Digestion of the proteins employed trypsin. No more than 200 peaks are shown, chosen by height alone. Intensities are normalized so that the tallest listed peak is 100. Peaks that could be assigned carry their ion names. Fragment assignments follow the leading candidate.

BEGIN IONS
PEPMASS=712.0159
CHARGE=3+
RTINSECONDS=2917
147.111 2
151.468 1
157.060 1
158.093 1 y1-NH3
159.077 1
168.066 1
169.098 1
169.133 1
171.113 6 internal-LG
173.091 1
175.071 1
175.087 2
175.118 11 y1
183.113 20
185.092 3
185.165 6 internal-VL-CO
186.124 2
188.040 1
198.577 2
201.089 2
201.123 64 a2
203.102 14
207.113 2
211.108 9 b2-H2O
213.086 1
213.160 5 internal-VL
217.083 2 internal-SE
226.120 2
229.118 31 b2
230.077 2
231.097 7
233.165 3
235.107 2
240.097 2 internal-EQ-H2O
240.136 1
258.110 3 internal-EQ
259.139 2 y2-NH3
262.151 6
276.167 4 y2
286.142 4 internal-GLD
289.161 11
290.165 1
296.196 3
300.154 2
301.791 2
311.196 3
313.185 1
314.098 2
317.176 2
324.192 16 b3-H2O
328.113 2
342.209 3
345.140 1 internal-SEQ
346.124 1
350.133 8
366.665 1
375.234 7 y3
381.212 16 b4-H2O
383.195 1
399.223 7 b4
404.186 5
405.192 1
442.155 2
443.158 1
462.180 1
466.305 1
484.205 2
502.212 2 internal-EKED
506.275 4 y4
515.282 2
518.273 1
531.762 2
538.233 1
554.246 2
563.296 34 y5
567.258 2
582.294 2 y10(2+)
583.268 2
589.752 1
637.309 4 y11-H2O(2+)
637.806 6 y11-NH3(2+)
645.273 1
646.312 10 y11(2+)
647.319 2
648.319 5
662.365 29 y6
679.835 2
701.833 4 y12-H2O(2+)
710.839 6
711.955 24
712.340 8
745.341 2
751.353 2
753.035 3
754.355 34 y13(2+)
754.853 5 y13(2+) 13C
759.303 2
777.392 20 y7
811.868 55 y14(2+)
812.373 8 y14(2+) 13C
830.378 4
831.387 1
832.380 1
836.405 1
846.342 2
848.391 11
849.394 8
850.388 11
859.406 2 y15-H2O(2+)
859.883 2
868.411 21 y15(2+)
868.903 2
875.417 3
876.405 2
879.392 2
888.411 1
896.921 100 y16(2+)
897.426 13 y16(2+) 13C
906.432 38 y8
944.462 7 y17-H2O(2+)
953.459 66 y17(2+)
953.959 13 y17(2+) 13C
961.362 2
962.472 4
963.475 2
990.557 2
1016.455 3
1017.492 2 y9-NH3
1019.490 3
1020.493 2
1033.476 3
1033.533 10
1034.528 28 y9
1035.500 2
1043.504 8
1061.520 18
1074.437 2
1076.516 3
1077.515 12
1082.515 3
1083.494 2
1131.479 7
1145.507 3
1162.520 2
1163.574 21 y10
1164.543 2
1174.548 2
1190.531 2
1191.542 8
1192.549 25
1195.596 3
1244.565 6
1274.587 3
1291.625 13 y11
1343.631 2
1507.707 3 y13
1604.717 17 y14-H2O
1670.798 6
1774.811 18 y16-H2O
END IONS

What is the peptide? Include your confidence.
EVLGLDSEQEKEDVGMVTR (prob. 99%)